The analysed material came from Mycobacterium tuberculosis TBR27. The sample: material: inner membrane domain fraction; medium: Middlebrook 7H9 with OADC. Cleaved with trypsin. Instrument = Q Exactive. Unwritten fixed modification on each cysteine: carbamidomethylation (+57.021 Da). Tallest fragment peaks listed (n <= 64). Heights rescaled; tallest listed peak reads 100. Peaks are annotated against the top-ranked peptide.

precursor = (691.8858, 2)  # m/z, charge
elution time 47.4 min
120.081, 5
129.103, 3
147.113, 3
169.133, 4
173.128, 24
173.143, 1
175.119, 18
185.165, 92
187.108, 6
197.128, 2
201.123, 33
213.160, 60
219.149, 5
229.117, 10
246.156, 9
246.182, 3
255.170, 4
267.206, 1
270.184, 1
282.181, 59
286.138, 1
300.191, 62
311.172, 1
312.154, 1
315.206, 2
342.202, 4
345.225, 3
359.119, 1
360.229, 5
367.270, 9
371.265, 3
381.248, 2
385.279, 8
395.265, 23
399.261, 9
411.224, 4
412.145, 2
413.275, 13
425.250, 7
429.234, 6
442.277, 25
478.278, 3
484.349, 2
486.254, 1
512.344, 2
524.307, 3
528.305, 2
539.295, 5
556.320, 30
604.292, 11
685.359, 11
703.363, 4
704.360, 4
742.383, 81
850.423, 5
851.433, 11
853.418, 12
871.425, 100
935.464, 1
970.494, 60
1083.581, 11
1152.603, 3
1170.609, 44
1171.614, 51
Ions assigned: y1 175.12, y2 246.16, y3 345.23, y4 442.28, y5 556.32, y6 685.36, y7 742.38, y8 871.43, y9 970.49, y10 1083.58, y11 1170.61, b2 213.16, b3 300.19, b4 413.28, b5 512.34, y4-17 425.25, y5-17 539.30, y8-18 853.42, y11-18 1152.60, b3-18 282.18, b4-18 395.27, a2 185.17, a4 385.28, a5 484.35, internal PV-28 169.13, internal SL-28 173.13, internal VS 187.11, internal PV 197.13, internal SL 201.12, internal VE 229.12, internal VEG 286.14, internal NPV 311.17, internal LVE 342.20, internal VSLV 399.26, internal SLVE 429.23, y11 iso1 1171.61
Matches: {"IVSLVEGENPVAR": "secure, 99%"}
Molecular formula: C60H103N17O20
Precursor mass error: +0.4 ppm
Measured neutral mass: 1381.757 Da